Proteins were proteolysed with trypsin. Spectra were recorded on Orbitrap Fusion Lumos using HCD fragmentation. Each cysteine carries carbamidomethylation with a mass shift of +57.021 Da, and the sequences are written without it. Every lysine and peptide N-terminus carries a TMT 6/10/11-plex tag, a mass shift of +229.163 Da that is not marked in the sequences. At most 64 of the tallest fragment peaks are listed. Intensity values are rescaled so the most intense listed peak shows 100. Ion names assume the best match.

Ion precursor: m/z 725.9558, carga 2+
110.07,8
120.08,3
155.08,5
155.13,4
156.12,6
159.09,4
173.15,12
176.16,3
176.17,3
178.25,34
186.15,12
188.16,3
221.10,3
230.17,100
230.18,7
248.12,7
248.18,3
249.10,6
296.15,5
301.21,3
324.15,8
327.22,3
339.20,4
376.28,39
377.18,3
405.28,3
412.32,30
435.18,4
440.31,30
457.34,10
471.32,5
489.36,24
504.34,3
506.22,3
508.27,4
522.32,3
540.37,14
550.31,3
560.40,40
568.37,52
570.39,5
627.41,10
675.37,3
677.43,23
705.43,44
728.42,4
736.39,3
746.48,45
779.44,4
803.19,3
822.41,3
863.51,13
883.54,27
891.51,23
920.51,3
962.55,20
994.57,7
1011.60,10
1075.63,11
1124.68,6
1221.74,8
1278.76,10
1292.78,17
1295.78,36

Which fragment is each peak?
376.28: y1, 489.36: y2, 560.40: y3, 746.48: y4, 883.54: y5, 1011.60: y6, 1124.68: y7, 327.22: b1, 440.31: b2, 568.37: b3, 705.43: b4, 891.51: b5, 962.55: b6, 1075.63: b7, 994.57: y6-NH3, 412.32: a2, 540.37: a3, 677.43: a4, 863.51: a5, 296.15: int(HW-CO), 324.15: int(HW), 508.27: int(HWAL), 110.07: H immonium, 159.09: W immonium, 230.17: tag ion

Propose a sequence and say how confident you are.
PLQHWALK
ID confidence: firm
Alternative assignments: none

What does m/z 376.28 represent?
m/z 376.28, ion y1, the last residue (K), charge 1+.

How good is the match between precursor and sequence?
With a calculated m/z of 725.9504, the error comes to +7.5 ppm.

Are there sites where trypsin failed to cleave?
No site was missed.